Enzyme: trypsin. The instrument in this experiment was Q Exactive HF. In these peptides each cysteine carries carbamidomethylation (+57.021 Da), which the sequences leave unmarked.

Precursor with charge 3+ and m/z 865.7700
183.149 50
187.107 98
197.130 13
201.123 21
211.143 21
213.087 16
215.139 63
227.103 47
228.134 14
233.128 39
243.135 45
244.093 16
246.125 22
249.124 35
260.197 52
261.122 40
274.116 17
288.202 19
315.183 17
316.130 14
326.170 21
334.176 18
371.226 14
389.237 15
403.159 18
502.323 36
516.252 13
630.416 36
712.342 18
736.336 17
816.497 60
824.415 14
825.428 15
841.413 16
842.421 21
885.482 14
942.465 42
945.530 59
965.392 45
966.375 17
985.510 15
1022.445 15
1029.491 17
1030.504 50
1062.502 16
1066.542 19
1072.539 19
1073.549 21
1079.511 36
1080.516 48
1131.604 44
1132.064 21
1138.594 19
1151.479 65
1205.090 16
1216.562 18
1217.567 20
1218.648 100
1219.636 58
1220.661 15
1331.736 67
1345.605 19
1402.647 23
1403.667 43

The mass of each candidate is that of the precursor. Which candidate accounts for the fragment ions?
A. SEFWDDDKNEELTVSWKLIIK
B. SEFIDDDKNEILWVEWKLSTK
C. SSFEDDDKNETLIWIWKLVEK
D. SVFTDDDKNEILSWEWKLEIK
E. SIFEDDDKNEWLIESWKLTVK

D: SVFTDDDKNEILSWEWKLEIK. Matched b and y ions: 1 for A, 0 for B, 0 for C, 14 for D and 1 for E.

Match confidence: high, 99%
Fragment ions:
  260.20 y2
  389.24 y3
  502.32 y4
  630.42 y5
  816.50 y6
  945.53 y7
  1131.60 y8
  1218.65 y9
  1331.74 y10
  1205.09 y19^2+
  187.11 b2
  334.18 b3
  1022.45 b9
  1151.48 b10
  371.23 y3-H2O
  1072.54 y17-NH3^2+
  403.16 int SWE